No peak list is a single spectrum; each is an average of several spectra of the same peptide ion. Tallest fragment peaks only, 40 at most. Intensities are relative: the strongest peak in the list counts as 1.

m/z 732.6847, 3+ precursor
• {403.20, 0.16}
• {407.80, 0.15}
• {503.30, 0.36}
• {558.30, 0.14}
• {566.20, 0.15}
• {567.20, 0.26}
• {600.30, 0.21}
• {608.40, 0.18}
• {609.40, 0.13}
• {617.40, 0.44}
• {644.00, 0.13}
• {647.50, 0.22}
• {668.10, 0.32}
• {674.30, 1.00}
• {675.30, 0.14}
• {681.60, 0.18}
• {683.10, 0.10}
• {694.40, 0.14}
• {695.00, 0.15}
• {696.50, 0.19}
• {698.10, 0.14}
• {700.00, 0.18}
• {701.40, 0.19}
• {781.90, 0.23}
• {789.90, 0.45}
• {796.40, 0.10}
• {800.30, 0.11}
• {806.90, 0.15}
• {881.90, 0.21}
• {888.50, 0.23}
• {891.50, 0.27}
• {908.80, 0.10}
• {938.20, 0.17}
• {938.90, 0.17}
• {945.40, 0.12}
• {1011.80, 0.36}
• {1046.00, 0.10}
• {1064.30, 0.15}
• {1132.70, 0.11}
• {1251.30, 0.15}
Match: TGPFYFSYTWDLTNSLQR - 90%
Modifications: none
Intensity explained: 45%
Bond coverage: 6 of 17
Source protein: Uncharacterized protein C19F5.03 (SPBC19F5.03, O60162)
Position in protein: 112-129
Taxon: Schizosaccharomyces pombe
Order taken from the database: T1-F4, F6-S7, Y8-T9, W10-N14, S15-Q17
Peak assignments: y4 = 503.30, y9 = 1132.70, y9²⁺ = 567.20, b4 = 403.20, b5 = 566.20, b7 = 800.30, b9 = 1064.30, b17²⁺ = 1011.80, y5-NH3 = 600.30, y6-NH3 = 701.40, b8-H2O = 945.40, b11-H2O²⁺ = 674.30, b15-H2O²⁺ = 881.90, y5 or y10²⁺ = 617.40

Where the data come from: Species sampled: Schizosaccharomyces pombe. Fragmentation by CID. Fragment tolerance: 0.5 m/z.